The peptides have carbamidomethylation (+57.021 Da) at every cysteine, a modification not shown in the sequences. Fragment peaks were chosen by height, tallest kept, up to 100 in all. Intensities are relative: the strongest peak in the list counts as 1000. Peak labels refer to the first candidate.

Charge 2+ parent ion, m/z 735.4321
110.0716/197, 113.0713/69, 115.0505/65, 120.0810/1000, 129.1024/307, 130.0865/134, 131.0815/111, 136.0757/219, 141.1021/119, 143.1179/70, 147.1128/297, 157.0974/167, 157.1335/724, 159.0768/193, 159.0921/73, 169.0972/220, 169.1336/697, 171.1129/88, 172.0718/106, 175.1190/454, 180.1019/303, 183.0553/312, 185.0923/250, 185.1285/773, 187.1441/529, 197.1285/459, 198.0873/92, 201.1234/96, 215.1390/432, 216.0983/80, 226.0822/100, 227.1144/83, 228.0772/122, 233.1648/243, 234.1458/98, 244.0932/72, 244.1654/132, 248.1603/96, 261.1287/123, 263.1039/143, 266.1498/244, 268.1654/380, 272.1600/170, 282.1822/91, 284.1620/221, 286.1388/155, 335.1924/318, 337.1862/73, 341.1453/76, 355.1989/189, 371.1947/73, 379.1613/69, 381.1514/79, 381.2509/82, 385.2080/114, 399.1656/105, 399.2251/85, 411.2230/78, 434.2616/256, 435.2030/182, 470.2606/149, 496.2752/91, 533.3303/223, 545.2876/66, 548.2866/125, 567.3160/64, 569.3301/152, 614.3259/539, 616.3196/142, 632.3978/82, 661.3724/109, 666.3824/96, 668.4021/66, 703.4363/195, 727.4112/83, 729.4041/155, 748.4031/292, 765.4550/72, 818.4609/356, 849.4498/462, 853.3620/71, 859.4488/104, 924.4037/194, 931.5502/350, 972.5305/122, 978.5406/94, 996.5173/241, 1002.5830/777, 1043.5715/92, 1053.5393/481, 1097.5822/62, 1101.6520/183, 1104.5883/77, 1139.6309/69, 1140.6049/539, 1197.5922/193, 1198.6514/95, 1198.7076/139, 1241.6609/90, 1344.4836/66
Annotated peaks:
129.10  y1-H2O
130.09  y1-NH3
147.11  y1
157.13  a2
185.13  b2
244.17  a3
248.16  y2
266.15  SPV-H2O internal
268.17  PVA internal
272.16  b3
284.16  SPV internal
286.14  DAV internal
335.19  y3
355.20  ASPV internal
371.19  ALDA internal
381.25  PVAL internal
385.21  DAVV internal
399.23  VALD internal
434.26  y4
496.28  PVALD internal
533.33  y5
567.32  PVALDA internal
632.40  y6
703.44  y7
818.46  y8
931.55  y9
1002.58  y10
1101.65  y11
1198.71  y12
Candidate peptides:
* IASPVALDAVVVSTK (99%)
Elemental formula: C66H116N16O21 | Theoretical neutral mass: 1468.8501 Da | Share of listed intensity explained: 35% | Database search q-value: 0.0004 | Neutral mass: 1468.850 Da | Residues whose order the peaks leave open: I1-A2

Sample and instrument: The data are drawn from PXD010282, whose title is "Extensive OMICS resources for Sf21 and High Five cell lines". Organisms in this study: Spodoptera frugiperda and Trichoplusia ni. Protein cleavage by trypsin. Charge deconvolution was applied to those fragments whose charge was readable.